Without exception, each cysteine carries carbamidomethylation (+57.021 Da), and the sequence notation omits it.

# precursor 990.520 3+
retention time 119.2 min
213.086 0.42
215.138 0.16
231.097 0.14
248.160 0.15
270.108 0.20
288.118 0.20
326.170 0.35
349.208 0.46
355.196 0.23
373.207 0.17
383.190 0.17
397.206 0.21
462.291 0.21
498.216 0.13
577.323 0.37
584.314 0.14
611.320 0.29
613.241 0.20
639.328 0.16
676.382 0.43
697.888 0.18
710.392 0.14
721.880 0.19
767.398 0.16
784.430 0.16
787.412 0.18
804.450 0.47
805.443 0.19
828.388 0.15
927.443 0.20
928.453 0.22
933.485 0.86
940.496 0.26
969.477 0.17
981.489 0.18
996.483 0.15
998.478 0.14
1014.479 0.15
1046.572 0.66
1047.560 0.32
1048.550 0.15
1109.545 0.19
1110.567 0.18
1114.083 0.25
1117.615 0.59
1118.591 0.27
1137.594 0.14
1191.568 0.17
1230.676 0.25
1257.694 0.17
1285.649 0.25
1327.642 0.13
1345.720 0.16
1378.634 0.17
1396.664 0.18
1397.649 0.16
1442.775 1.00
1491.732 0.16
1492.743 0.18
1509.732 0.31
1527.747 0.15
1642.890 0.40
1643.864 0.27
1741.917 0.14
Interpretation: ETGLDDITFVHVSLPDLALEQVDITTK - secure, 99%
PTMs: none; Molecular formula: C132H213N31O46; Theoretical neutral mass: 2968.5281 Da; Intensity explained: 58%; Backbone bonds with an ion: 15 of 26; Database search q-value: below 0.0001; Source protein: Isopentenyl-diphosphate delta-isomerase (fni, A0ABN3ZF24); Species: Bacillus atrophaeus; Measured neutral mass: 2968.538 Da; Order taken from the database: E1-T2, L4-V12, S13-L14, T26-K27
Marked peaks: 213.086 is b(2)-H2O, 215.138 is internal-IT, 231.097 is b(2), 248.160 is y(2), 270.108 is b(3)-H2O, 288.118 is b(3), 326.170 is internal-LPD, 349.208 is y(3), 383.190 is b(4)-H2O, 397.206 is internal-PDLA, 462.291 is y(4), 498.216 is b(5)-H2O, 577.323 is y(5), 613.241 is b(6)-H2O, 676.382 is y(6), 721.880 is y(13)++, 787.412 is y(7)-NH3, 804.450 is y(7), 933.485 is y(8), 1046.572 is y(9), 1117.615 is y(10), 1230.676 is y(11), 1327.642 is b(12), 1345.720 is y(12), 1396.664 is b(13)-H2O, 1442.775 is y(13), 1509.732 is b(14)-H2O, 1527.747 is b(14), 1642.890 is y(15)

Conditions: organism=Bacillus atrophaeus ATCC 9372. Sample conditions: strain: ATCC 9372; material: spores; extract: SDS-PAGE single band, trypsin digest. Protein cleavage by trypsin. Spectra from Q Exactive HF.